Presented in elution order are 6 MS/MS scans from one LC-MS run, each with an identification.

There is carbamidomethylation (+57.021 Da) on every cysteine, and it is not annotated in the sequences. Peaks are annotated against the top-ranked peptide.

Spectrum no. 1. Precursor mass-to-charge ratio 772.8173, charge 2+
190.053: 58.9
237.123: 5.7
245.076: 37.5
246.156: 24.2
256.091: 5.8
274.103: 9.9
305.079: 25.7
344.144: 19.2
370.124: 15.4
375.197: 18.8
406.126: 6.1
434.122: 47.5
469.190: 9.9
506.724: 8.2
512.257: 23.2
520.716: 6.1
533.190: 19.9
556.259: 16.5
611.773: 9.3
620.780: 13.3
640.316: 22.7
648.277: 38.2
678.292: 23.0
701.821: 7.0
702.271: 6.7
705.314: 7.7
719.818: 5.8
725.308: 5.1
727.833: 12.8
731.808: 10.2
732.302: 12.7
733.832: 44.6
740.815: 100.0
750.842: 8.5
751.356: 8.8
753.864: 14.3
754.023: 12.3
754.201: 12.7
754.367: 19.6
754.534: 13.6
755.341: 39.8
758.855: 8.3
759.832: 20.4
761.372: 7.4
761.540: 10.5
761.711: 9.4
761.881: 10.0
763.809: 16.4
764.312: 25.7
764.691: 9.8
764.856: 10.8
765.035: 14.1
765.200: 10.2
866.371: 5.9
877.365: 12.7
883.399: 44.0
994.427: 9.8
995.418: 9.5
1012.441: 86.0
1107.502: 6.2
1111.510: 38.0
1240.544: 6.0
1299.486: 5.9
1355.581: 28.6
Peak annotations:
- b1, 190.053
- internal DE, 245.076
- y2, 246.156
- b2, 305.079
- internal DEV, 344.144
- b3-CH4SO, 370.124
- y3, 375.197
- a3, 406.126
- b3, 434.122
- b4-CH4SO, 469.190
- y8^2, 506.724
- y4, 512.257
- b4, 533.190
- y9^2, 556.259
- y10-H2O^2, 611.773
- y10^2, 620.780
- y5, 640.316
- y11^2, 678.292
- parent-CH4SO^2, 740.815
- y6, 755.341
- parent-H2O^2, 763.809
- parent-H2O^2 M+1, 764.312
- y7-NH3, 866.371
- y7, 883.399
- y8-H2O, 994.427
- y8-NH3, 995.418
- y8, 1012.441
- y9, 1111.510
- y10, 1240.544
- b10, 1299.486
- y11, 1355.581
Interpretation: [Acetyl]-M[Oxidation]DEVEQDQHEAR
Conf.: firm, 99%

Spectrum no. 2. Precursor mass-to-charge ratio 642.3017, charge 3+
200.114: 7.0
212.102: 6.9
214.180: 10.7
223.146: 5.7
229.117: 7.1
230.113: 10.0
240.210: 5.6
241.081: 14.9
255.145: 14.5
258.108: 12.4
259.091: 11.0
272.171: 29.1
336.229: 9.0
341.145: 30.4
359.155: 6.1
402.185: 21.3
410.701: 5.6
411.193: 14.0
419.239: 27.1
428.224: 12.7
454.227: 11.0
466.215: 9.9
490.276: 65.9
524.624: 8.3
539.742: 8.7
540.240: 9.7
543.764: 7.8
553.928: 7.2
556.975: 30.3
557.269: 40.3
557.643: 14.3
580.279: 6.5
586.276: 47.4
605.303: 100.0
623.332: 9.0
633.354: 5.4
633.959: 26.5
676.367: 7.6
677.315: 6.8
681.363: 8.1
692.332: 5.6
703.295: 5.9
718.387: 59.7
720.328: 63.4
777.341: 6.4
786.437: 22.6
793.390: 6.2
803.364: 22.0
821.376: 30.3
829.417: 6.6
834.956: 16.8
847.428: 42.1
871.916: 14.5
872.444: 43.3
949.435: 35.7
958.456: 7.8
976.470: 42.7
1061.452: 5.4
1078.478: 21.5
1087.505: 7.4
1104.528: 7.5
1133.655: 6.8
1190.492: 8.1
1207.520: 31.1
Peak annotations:
- b1, 200.114
- internal TQ-H2O, 212.102
- internal LD, 229.117
- internal TQ, 230.113
- internal EE-H2O, 241.081
- y2-NH3, 255.145
- internal QE, 258.108
- internal EE, 259.091
- y2, 272.171
- internal TQE-H2O, 341.145
- internal TQE, 359.155
- b6-H2O^2, 402.185
- b6^2, 411.193
- y3, 419.239
- b3, 428.224
- b7-H2O^2, 466.215
- y4, 490.276
- b8^2, 539.742
- b4-NH3, 540.240
- y9-H2O^2, 543.764
- b4, 557.269
- y5, 605.303
- a5, 692.332
- y6, 718.387
- b5, 720.328
- b6-H2O, 803.364
- b6, 821.376
- y7-H2O, 829.417
- y7, 847.428
- b7, 949.435
- y8-H2O, 958.456
- y8, 976.470
- b8-NH3, 1061.452
- b8, 1078.478
- y9-NH3, 1087.505
- y9, 1104.528
- b9-NH3, 1190.492
- b9, 1207.520
Interpretation: [Carbamyl]-RLDEYTQEEIDAFPR
Conf.: firm, 99%

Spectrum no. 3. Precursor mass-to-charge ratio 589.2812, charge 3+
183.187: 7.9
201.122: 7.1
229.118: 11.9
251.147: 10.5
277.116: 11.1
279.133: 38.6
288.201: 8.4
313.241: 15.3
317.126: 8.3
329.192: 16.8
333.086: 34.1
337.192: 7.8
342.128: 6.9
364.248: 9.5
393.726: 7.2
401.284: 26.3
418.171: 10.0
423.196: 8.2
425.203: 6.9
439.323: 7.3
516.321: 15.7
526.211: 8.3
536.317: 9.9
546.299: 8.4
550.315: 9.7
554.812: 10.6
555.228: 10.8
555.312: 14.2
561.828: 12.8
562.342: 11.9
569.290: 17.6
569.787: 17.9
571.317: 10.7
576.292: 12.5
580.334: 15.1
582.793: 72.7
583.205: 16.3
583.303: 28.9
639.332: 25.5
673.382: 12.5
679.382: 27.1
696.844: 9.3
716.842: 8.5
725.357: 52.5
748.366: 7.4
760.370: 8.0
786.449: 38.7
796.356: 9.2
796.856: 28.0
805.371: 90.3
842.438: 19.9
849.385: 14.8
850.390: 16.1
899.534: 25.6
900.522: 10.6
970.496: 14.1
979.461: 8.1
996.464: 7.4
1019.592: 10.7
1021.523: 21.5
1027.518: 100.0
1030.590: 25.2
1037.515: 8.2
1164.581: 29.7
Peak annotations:
- internal DI-CO, 201.122
- internal DI, 229.118
- internal IH, 251.147
- y2, 288.201
- b2, 317.126
- internal CGD, 333.086
- y3, 401.284
- internal GDIH, 423.196
- y9^2, 582.793
- y10^2, 639.332
- y5, 679.382
- y11^2, 696.844
- y12-NH3^2, 716.842
- y12^2, 725.357
- y13-NH3^2, 796.856
- y13^2, 805.371
- y6, 842.438
- y7, 970.496
- y8, 1027.518
- y9, 1164.581
Interpretation: [Carbamyl]-ICGDIHGQYYDLLR
Conf.: firm, 99%

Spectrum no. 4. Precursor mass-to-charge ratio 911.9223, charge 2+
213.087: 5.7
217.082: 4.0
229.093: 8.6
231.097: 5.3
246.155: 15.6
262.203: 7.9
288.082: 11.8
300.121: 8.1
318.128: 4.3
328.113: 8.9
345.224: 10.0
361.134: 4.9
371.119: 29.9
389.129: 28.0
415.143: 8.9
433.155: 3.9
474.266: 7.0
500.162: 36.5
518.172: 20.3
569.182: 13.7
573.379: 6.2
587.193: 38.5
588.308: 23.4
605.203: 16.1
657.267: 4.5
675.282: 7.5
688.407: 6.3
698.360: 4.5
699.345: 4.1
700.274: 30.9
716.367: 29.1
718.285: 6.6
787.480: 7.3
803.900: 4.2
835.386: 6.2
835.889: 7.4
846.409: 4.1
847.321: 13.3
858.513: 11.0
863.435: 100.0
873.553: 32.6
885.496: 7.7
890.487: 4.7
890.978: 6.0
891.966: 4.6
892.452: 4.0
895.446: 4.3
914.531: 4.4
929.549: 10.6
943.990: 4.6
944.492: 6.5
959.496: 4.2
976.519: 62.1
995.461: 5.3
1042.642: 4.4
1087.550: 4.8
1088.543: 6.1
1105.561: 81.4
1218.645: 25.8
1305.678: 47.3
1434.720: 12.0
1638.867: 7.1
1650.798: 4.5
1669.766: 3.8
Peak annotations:
- internal TE-H2O, 213.087
- internal DT, 217.082
- internal TE, 231.097
- y2, 246.155
- b2, 288.082
- internal TES, 318.128
- y3, 345.224
- a3, 361.134
- b3-H2O, 371.119
- b3, 389.129
- internal DTES, 433.155
- y4, 474.266
- b4-H2O, 500.162
- b4, 518.172
- b5-H2O, 587.193
- y5, 588.308
- b5, 605.203
- y6-H2O, 698.360
- y6-NH3, 699.345
- b6-H2O, 700.274
- y6, 716.367
- b6, 718.285
- y7-NH3, 846.409
- y7, 863.435
- y8-NH3, 959.496
- y8, 976.519
- y9-H2O, 1087.550
- y9-NH3, 1088.543
- y9, 1105.561
- y10, 1218.645
- y11, 1305.678
- y12, 1434.720
- y14, 1650.798
Interpretation: [Carbamyl]-EDTESLEIFQNEVAR
Conf.: firm, 99%

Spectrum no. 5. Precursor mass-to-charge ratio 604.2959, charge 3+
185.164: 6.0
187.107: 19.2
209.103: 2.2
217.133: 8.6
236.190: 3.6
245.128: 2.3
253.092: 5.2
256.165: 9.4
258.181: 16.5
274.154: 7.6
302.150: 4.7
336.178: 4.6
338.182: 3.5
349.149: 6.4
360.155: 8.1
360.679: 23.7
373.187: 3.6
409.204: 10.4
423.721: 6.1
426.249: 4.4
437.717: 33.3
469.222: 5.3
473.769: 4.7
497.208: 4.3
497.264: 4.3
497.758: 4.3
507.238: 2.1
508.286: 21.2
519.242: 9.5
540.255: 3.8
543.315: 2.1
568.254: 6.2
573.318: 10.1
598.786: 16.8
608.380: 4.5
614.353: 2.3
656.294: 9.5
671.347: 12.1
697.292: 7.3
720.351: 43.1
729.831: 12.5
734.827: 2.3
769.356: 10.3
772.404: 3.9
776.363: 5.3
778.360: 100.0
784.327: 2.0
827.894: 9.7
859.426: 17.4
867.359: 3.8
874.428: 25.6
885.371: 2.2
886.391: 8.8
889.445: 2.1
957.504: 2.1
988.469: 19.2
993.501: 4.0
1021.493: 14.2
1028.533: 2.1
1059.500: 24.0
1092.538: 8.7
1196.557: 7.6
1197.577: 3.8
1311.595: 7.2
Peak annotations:
- internal HA, 209.103
- internal PF-CO, 217.133
- internal PF, 245.128
- internal DH, 253.092
- b2, 256.165
- y5^2, 336.178
- y2, 338.182
- internal PFD, 360.155
- y4, 508.286
- y13^3, 519.242
- y10^2, 598.786
- y11^2, 656.294
- y5, 671.347
- internal PFDHAE, 697.292
- y12^2, 729.831
- y13-H2O^2, 769.356
- y6, 772.404
- y13^2, 778.360
- y14^2, 827.894
- y7, 859.426
- y8, 988.469
- y9, 1059.500
- y10, 1196.557
- y11, 1311.595
Interpretation: [Carbamyl]-LVPFDHAESTYGLYR
Conf.: firm, 99%

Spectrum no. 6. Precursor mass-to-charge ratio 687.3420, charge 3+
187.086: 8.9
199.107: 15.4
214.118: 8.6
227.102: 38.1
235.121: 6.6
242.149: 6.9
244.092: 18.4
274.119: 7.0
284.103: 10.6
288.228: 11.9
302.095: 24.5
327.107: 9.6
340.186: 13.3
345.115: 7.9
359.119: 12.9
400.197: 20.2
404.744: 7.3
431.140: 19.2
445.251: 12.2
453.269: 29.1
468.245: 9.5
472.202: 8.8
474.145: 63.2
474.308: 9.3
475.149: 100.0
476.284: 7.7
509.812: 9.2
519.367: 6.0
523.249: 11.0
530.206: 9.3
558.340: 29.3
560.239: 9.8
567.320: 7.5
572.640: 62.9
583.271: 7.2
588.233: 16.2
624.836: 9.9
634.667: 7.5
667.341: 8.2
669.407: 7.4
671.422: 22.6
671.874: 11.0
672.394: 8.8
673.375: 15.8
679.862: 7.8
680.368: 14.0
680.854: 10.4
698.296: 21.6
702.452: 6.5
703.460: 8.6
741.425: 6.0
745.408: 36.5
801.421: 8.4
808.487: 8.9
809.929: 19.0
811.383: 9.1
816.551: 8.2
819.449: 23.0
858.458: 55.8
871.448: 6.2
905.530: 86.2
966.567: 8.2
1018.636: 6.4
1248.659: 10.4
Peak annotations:
- b2-H2O, 327.107
- internal PEL, 340.186
- b2, 345.115
- internal QDD, 359.119
- y7^2, 404.744
- y4, 445.251
- y8^2, 453.269
- internal PELQ, 468.245
- internal LQDD, 472.202
- y9^2, 509.812
- y5, 558.340
- y10^2, 567.320
- y15^3, 572.640
- internal PELQD, 583.271
- y11^2, 624.836
- y16^3, 634.667
- y6, 671.422
- y12-H2O^2, 679.862
- internal PELQDD, 698.296
- y13^2, 745.408
- y14-NH3^2, 801.421
- y7, 808.487
- y14^2, 809.929
- y15^2, 858.458
- y8, 905.530
- y11, 1248.659
Interpretation: [Carbamyl]-DWPELQDDIPHILAQAR
Conf.: firm, 99%

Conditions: Organism: Homo sapiens. Conditions of this sample: strain: BT-474; material: cultured breast cancer cells; extract: full proteome, hydrophilic strong anion exchange fractionation; fraction: 21. Protease: trypsin. Precursors were fragmented using HCD.